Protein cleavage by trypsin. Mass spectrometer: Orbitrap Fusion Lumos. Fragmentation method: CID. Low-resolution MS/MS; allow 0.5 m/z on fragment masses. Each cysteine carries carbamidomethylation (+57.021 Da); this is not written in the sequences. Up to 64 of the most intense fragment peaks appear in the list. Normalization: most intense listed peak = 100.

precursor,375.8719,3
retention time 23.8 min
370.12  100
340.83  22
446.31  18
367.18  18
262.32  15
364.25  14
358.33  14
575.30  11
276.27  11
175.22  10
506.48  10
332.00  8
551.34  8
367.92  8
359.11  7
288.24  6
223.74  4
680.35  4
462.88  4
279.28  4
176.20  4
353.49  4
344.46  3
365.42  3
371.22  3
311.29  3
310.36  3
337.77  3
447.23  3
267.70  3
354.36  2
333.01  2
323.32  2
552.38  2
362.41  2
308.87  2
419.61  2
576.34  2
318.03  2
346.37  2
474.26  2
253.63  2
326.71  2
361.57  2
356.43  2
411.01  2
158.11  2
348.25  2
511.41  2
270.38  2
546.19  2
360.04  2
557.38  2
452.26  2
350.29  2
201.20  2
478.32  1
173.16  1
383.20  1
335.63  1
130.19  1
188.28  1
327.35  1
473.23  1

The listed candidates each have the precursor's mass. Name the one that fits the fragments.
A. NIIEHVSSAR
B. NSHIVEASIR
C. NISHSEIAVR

NSHIVEASIR, option B.

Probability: 0.99
Annotated peaks: y1 (175.22) | b5^2+ (276.27) | y6^2+ (337.77) | b6^2+ (340.83) | y3-NH3 (358.33) | b7-H2O^2+ (367.18) | prec-H2O^3+ (370.12) | y4 (446.31) | y4 iso1 (447.23) | y8^2+ (462.88) | y9^2+ (506.48) | b5 (551.34) | b5 iso1 (552.38) | y5 (575.30) | y5 iso1 (576.34) | b6 (680.35)